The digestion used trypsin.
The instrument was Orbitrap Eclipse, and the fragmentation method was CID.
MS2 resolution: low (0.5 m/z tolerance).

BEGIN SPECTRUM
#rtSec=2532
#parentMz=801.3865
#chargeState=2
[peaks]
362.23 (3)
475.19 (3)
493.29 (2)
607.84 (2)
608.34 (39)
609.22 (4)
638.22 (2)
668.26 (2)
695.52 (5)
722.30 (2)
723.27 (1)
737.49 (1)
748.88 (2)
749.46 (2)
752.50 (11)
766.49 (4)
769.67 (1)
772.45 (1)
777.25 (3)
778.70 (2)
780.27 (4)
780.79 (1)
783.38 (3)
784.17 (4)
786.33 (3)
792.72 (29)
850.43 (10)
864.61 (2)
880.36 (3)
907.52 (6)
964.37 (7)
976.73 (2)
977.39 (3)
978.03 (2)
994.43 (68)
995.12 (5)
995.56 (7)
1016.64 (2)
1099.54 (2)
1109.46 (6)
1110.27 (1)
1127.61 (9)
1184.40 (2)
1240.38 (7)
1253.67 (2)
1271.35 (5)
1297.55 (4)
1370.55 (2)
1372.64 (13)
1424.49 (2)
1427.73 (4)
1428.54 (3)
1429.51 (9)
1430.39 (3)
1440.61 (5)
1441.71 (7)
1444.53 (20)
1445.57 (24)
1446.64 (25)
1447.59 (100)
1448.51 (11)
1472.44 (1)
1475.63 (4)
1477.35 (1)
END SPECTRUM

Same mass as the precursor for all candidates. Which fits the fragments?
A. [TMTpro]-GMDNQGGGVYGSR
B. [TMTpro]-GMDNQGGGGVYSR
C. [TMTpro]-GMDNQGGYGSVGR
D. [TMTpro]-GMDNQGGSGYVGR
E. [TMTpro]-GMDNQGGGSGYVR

Option C.

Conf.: 99%
Peak assignments:
m/z 994.43: y10
m/z 608.34: b3
m/z 792.72: precursor-H2O++
m/z 752.50: y8
m/z 850.43: b5
m/z 1127.61: b8
m/z 1240.38: y12
m/z 964.37: b7
m/z 907.52: b6
m/z 695.52: y7
m/z 609.22: b3 isotope
m/z 1427.73: b12
m/z 362.23: b1
m/z 977.39: y10-NH3
m/z 1428.54: b12 isotope
m/z 880.36: y9
m/z 1253.67: b10-H2O
m/z 1099.54: a8
m/z 722.30: b4
m/z 493.29: b2
m/z 723.27: b4 isotope